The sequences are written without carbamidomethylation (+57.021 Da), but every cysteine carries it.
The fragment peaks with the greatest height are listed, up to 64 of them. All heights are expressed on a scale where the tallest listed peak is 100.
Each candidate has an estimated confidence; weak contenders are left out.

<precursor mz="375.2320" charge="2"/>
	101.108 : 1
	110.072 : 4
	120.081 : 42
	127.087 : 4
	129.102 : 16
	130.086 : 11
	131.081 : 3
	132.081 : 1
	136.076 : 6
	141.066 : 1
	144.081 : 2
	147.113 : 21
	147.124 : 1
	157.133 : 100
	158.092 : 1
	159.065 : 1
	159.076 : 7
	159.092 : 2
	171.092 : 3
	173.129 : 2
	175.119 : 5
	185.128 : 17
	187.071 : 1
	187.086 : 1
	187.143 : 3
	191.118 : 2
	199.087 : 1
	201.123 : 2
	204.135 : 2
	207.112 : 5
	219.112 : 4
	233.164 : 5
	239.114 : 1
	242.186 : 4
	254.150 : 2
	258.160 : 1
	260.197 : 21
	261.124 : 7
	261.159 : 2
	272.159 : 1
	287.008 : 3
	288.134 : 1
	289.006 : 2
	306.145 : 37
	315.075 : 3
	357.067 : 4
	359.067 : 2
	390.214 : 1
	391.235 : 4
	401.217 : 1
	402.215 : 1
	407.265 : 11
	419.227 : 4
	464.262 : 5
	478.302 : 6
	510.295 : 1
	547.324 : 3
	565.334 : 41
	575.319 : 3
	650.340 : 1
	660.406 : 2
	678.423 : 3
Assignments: 147.113 y1 +K; 260.197 y2 +L; 407.265 y3 +F; 478.302 y4 +A; 565.334 y5 +S; 678.423 y6 +L; 185.128 b2 +AL; 272.159 b3 +S; 129.102 y1-H2O; 130.086 y1-NH3; 242.186 y2-H2O; 547.324 y5-H2O; 660.406 y6-H2O; 254.150 b3-H2O; 157.133 a2; 131.081 SA-CO internal; 141.066 SA-H2O internal; 159.076 SA internal; 173.129 LS-CO internal; 191.118 AF-CO internal; 201.123 LS internal; 219.112 AF internal; 233.164 FL-CO internal; 261.159 FL internal; 288.134 SAF-H2O internal; 306.145 SAF internal; 419.227 LSAF internal; 101.108 imm. K; 120.081 imm. F
Proposed peptides:
* ALSAFLK (99%)
Modifications: none
Calculated monoisotopic mass: 748.4483 Da
Error: +1.5 ppm

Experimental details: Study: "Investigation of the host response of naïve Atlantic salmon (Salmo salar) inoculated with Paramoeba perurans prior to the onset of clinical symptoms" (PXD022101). Material from Salmo salar was analysed. Sample details: material: blood serum. The digest was prepared with trypsin. Setup: Q Exactive, HCD.